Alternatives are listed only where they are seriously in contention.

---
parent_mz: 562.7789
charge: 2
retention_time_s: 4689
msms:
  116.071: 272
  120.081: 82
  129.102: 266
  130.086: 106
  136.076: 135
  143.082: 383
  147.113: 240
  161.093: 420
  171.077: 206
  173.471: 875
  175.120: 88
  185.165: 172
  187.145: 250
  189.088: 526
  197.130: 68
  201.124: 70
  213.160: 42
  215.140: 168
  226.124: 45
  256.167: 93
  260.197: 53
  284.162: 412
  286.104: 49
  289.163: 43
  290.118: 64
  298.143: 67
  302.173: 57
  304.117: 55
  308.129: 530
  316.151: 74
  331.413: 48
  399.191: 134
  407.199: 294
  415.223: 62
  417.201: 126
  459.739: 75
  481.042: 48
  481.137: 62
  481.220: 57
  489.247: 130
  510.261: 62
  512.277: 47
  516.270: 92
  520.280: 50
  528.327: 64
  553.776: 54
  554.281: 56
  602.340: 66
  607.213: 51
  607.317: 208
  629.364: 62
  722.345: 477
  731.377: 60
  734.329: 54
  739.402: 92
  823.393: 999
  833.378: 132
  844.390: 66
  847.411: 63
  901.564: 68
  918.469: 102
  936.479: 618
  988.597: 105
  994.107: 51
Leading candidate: STLTDSLVC(cm)K
Chance of being right: 0.99
Monoisotopic mass: 1123.5431 Da | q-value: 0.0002 | Source protein: Elongation factor 2 (EEF2, P13639) | Position in protein: 33-42 | Observed mass: 1123.543 Da
Fragment matches: 147.113 -> y1 +K, 308.129 -> y2 +C(cm), 407.199 -> y3 +V, 520.280 -> y4 +L, 607.317 -> y5 +S, 722.345 -> y6 +D, 823.393 -> y7 +T, 936.479 -> y8 +L, 189.088 -> b2 +ST, 302.173 -> b3 +L, 129.102 -> y1-H2O, 130.086 -> y1-NH3, 290.118 -> y2-H2O, 918.469 -> y8-H2O, 459.739 -> y8-H2O^2, 510.261 -> y9-H2O^2, 171.077 -> b2-H2O, 284.162 -> b3-H2O, 161.093 -> a2, 553.776 -> parent-H2O^2, 185.165 -> internal LV-CO, 187.145 -> internal TL-CO, 197.130 -> internal TL-H2O, 201.124 -> internal SL, 213.160 -> internal LV, 215.140 -> internal TL, 286.104 -> internal TDS-H2O, 298.143 -> internal DSL-H2O, 304.117 -> internal TDS, 316.151 -> internal DSL, 415.223 -> internal DSLV, 417.201 -> internal LTDS, 554.281 -> parent-H2O^2+i

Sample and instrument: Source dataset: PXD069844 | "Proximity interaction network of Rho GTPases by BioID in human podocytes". Source organism: Homo sapiens. Experimental condition: material: immortalized podocytes, streptavidin pulldown; treatment: BioID bait Rac1; genotype: wild type. Digested with trypsin. What were the spectra measured on? Orbitrap Fusion.